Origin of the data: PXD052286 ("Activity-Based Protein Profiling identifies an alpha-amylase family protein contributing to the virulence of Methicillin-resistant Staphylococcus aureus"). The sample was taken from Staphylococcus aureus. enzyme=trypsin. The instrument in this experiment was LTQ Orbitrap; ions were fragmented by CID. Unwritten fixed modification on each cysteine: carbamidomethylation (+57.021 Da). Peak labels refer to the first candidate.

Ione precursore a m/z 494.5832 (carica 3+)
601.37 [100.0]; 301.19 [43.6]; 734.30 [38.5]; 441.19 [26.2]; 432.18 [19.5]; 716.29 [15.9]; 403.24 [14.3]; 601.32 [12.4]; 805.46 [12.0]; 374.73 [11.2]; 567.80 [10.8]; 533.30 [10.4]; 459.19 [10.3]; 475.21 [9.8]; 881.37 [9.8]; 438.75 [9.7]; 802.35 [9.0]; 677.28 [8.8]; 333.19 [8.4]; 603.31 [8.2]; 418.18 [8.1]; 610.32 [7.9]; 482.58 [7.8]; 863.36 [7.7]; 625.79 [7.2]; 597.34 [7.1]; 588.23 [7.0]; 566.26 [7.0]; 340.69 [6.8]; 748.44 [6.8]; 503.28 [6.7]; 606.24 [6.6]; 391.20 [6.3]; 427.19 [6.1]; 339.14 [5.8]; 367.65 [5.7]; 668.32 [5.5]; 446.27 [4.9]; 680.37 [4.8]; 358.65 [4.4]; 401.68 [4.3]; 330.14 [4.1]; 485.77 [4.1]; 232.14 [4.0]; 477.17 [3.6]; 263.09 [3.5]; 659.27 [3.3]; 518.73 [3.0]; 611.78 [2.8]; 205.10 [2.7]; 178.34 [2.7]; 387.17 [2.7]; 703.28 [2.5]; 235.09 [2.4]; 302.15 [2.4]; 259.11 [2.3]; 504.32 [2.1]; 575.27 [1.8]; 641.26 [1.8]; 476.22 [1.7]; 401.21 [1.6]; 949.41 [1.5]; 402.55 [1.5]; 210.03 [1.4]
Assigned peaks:
504.32 → y4
601.37 → y5 +P
301.19 → y5^2
748.44 → y6 +F
374.73 → y6^2
805.46 → y7 +G
403.24 → y7^2
438.75 → y8^2 +A
503.28 → y9^2 +E
567.80 → y10^2 +E
603.31 → y11^2 +A
402.55 → y11^3
606.24 → b5
677.28 → b6 +A
734.30 → b7 +G
881.37 → b8 +F
259.11 → b2-H2O
330.14 → b3-H2O
459.19 → b4-H2O
588.23 → b5-H2O
659.27 → b6-H2O
716.29 → b7-H2O
863.36 → b8-H2O
205.10 → int(GF)
302.15 → int(GFP)
Suggested sequence: EFAEEAGFPLMIK
Est. probability: 99%
Calculated monoisotopic mass: 1480.7272 Da | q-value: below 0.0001 | Taxon: Staphylococcus aureus | Observed mass: 1480.728 Da | Stretches of unproven order: E1-F2, L10-K13